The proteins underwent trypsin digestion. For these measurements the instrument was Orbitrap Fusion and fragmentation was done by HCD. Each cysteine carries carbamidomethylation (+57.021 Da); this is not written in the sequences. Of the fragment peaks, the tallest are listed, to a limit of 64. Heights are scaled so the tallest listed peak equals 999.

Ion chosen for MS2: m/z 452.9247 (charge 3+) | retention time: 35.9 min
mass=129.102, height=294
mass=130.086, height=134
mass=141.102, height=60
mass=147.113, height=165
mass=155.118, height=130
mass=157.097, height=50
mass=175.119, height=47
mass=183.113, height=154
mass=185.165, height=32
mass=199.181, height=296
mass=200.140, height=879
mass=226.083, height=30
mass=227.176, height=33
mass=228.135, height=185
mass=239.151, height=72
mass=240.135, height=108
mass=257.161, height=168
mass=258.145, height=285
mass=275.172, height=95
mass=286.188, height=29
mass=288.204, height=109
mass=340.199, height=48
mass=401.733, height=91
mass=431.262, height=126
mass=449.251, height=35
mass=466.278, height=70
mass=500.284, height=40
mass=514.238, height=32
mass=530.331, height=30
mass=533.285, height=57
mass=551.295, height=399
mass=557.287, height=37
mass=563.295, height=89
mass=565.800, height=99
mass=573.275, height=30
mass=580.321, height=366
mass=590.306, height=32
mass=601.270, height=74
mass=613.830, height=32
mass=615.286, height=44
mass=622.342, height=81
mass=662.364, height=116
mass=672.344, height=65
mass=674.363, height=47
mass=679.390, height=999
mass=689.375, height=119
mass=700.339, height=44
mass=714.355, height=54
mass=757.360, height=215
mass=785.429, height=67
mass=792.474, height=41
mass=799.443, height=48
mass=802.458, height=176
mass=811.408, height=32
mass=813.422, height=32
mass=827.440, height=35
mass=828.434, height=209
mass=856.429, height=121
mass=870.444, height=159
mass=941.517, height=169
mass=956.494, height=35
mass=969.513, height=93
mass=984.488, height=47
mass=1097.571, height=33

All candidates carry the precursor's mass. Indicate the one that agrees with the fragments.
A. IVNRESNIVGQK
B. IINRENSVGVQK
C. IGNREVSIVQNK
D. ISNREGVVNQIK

Which one? B, IINRENSVGVQK.

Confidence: very strong, 99%
Fragment matches:
147.113 → y_1
275.172 → y_2
431.262 → y_4
530.331 → y_5
565.800 → y_10 2+
622.342 → y_11 2+
227.176 → b_2
827.440 → b_7
129.102 → y_1-H2O
130.086 → y_1-NH3
257.161 → y_2-H2O
258.145 → y_2-NH3
557.287 → y_10-NH3 2+
613.830 → y_11-NH3 2+
533.285 → b_10-NH3 2+
199.181 → a_2
799.443 → a_7
Apparently also in the isolation window: NIVNYRK/2 at m/z 453.76, with b_2 228.135, y_3 466.278, y_4 580.321, y_5 679.390, y_6 792.474